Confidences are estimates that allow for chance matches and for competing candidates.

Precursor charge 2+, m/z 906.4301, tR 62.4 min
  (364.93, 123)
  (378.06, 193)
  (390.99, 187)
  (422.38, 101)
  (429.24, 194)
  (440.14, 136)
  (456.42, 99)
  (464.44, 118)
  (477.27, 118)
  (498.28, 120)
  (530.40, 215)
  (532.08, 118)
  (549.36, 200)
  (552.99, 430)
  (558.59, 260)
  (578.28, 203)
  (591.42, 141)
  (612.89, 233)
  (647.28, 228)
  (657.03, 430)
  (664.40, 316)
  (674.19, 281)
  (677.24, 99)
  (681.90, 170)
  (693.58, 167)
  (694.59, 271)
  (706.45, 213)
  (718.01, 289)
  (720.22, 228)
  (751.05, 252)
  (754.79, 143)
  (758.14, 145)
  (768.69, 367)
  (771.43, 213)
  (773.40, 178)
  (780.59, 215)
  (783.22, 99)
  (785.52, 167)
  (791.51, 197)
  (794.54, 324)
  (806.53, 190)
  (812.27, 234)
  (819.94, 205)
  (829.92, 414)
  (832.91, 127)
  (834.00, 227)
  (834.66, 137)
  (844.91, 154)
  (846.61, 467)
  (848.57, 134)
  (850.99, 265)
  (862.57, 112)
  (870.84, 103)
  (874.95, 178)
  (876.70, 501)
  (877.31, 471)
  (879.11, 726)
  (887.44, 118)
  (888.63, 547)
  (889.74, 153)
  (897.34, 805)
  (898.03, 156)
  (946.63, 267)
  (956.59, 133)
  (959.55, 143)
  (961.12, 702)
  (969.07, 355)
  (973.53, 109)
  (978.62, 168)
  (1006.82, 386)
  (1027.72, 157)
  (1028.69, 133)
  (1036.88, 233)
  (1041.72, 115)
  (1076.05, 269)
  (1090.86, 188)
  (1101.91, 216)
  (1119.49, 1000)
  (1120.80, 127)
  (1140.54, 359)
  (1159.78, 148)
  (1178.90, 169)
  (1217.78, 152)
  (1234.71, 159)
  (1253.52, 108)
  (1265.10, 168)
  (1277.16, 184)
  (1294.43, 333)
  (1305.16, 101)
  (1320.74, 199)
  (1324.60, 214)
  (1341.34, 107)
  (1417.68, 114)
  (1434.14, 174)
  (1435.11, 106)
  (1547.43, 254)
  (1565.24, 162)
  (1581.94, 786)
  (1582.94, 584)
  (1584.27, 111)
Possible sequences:
#1 GSSFLGKELSLDEAFPD (confidence 99%)
Backbone bonds with an ion: 6 of 16
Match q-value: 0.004
Residues whose order the peaks leave open: G1-S2, S3-L5, K7-L11, E13-F15, P16-D17
Peak labels:
prec-H2O^2	897.34
b15	1581.94
b15 isotope	1582.94
y9 or b10	1006.82
y5	578.28
b6	549.36
y12	1320.74
y7 or b8	806.53
y6	693.58
b12	1234.71
b12-NH3	1217.78
y15^2	834.66
a5	464.44

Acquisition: Taxonomy: Homo sapiens. The proteins had been digested by trypsin. Fragmentation: CID; instrument: LTQ Orbitrap Velos. Fragments were measured at unit resolution, so match them within 0.5 m/z.